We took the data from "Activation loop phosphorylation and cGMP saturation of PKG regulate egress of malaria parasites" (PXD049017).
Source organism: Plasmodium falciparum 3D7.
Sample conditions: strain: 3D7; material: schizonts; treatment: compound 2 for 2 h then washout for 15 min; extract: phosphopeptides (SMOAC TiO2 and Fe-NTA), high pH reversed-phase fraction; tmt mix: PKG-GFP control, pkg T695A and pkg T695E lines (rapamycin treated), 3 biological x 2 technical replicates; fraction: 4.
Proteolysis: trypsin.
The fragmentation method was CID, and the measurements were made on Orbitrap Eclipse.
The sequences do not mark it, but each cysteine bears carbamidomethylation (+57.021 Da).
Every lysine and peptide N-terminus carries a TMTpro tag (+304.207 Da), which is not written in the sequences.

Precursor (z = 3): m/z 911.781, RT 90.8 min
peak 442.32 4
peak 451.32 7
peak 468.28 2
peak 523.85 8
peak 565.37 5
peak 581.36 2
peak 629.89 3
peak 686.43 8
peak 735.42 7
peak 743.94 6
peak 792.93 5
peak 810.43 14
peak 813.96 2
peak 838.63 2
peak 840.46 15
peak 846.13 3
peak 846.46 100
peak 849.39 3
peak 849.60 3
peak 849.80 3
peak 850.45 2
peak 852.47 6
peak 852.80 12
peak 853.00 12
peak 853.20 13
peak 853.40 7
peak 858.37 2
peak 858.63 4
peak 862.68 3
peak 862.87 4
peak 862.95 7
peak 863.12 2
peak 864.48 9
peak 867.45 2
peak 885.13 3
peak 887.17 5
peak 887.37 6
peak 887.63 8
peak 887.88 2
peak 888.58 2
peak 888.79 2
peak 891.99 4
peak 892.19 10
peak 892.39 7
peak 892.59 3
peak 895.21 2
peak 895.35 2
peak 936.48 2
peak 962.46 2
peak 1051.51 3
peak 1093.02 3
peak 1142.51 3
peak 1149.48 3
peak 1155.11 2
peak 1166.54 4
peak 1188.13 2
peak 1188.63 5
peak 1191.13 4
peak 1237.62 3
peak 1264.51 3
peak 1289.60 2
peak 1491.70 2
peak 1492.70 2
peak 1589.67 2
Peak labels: 451.32 -> y(1), 442.32 -> y(2)^2, 523.85 -> y(3)^2, 735.42 -> y(6)^2, 792.93 -> y(7)^2, 850.45 -> y(8)^2, 962.46 -> y(10)^2, 468.28 -> b(1), 581.36 -> b(2), 810.43 -> b(4), 867.45 -> b(5), 1149.48 -> b(7), 1264.51 -> b(8), 565.37 -> y(4)-98^2, 629.89 -> y(5)-98^2, 686.43 -> y(6)-98^2, 743.94 -> y(7)-98^2, 936.48 -> b(6)-98, 1051.51 -> b(7)-98, 1166.54 -> b(8)-98, 1589.67 -> b(11)-98, 1093.02 -> b(13)-98^2
Putative IDs:
1. YINDGS(+79.97)DDLET(+79.97)YKK | 99%
Modified residues: phosphorylation on S6 and phosphorylation on T11
Molecular formula: C96[13C]21H186N20[15N]6O43P2
Calculated monoisotopic mass: 2732.3169 Da
Explained intensity: 25%
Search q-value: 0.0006
Protein's organism: Plasmodium falciparum
Measured neutral mass: 2732.321 Da
Order not fixed by the main ion series: N3-D4, L9-T11